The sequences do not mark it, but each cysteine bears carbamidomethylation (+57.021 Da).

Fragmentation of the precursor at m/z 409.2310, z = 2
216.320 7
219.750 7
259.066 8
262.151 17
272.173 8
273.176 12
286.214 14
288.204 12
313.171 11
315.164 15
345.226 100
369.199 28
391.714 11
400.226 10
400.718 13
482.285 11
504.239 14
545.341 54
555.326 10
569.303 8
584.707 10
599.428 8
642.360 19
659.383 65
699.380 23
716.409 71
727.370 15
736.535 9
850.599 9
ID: TGNK(lac)GLR
ID confidence: 90%
Runners-up: none found
PTMs: lactylation on K4
Chemical formula: C33H60N12O12
Monoisotopic mass: 816.4454 Da
Mass error: +2.5 ppm
Explained intensity: 65%
Backbone bonds with an ion: 5 of 6
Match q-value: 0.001
Protein's organism: Homo sapiens
Neutral mass: 816.447 Da
Stretches of unproven order: L6-R7
Annotation:
  288.204 y(2)
  345.226 y(3)
  545.341 y(4)
  273.176 y(4)++
  659.383 y(5)
  716.409 y(6)
  642.360 y(5)-NH3
  699.380 y(6)-NH3
  313.171 b(6)-H2O++
  400.226 precursor-H2O++
  400.718 precursor-NH3++

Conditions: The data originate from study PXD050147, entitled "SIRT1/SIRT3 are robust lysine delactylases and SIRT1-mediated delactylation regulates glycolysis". Sampled organism(s): Homo sapiens. Digestion of the proteins employed trypsin. Instrument used: Q Exactive HF. Fragmentation used: HCD.